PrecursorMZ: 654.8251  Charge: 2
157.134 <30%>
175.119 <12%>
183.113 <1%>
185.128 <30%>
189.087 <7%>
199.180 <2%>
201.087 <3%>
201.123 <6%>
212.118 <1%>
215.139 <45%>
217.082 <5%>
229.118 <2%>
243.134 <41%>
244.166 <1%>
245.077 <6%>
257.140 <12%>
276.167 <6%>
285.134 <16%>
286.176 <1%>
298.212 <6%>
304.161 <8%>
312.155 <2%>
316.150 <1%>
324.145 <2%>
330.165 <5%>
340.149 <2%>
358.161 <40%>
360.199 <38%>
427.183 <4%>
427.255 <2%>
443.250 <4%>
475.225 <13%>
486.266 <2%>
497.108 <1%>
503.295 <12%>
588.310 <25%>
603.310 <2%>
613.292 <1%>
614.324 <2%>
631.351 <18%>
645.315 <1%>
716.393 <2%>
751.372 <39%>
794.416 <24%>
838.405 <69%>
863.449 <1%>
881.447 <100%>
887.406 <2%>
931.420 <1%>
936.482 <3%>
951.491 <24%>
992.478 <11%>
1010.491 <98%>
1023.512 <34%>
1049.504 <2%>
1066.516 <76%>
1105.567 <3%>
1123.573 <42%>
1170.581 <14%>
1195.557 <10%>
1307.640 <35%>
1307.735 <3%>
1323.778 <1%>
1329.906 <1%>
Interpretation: LEDLSYLDGQR
Match confidence: 99%
Formula: C56H89N15O21; Theoretical neutral mass: 1307.6357 Da; Intensity explained: 45%; Bond coverage: 9 of 10; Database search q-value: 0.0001; From protein: Protein TANC1 (Tanc1, Q0VGY8); Protein positions: 319-329; Organism: Mus musculus; Observed mass: 1307.636 Da; Residues the ladder does not order: G9-Q10
Fragment ions:
157.134 <30%> = ?
175.119 <12%> = y1
183.113 <1%> = LS-H2O internal
185.128 <30%> = ?
189.087 <7%> = ?
199.180 <2%> = ?
201.087 <3%> = ?
201.123 <6%> = LS internal
212.118 <1%> = ?
215.139 <45%> = a2
217.082 <5%> = ED-CO internal
229.118 <2%> = DL internal
243.134 <41%> = b2
244.166 <1%> = ?
245.077 <6%> = ED internal
257.140 <12%> = ?
276.167 <6%> = ?
285.134 <16%> = ?
286.176 <1%> = ?
298.212 <6%> = ?
304.161 <8%> = ?
312.155 <2%> = ?
316.150 <1%> = DLS internal
324.145 <2%> = ?
330.165 <5%> = a3
340.149 <2%> = b3-H2O
358.161 <40%> = b3
360.199 <38%> = y3
427.183 <4%> = ?
427.255 <2%> = ?
443.250 <4%> = ?
475.225 <13%> = y4
486.266 <2%> = ?
497.108 <1%> = ?
503.295 <12%> = ?
588.310 <25%> = y5
603.310 <2%> = ?
613.292 <1%> = ?
614.324 <2%> = ?
631.351 <18%> = ?
645.315 <1%> = ?
716.393 <2%> = ?
751.372 <39%> = y6
794.416 <24%> = ?
838.405 <69%> = y7
863.449 <1%> = ?
881.447 <100%> = ?
887.406 <2%> = ?
931.420 <1%> = ?
936.482 <3%> = ?
951.491 <24%> = y8
992.478 <11%> = ?
1010.491 <98%> = ?
1023.512 <34%> = ?
1049.504 <2%> = ?
1066.516 <76%> = y9
1105.567 <3%> = ?
1123.573 <42%> = ?
1170.581 <14%> = ?
1195.557 <10%> = y10
1307.640 <35%> = ?
1307.735 <3%> = ?
1323.778 <1%> = ?
1329.906 <1%> = ?

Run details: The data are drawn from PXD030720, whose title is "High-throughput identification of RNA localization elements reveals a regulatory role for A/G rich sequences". Sample species: Mus musculus. Recorded for this sample: material: RNA pull-down eluate from differentiated neuronal cell lysate; extract: desthiobiotinylated RNA affinity purification. The proteins were cleaved with trypsin. Source instrument: Q Exactive HF. Fragment m/z values are singly charged equivalents where a charge could be assigned, and as recorded otherwise.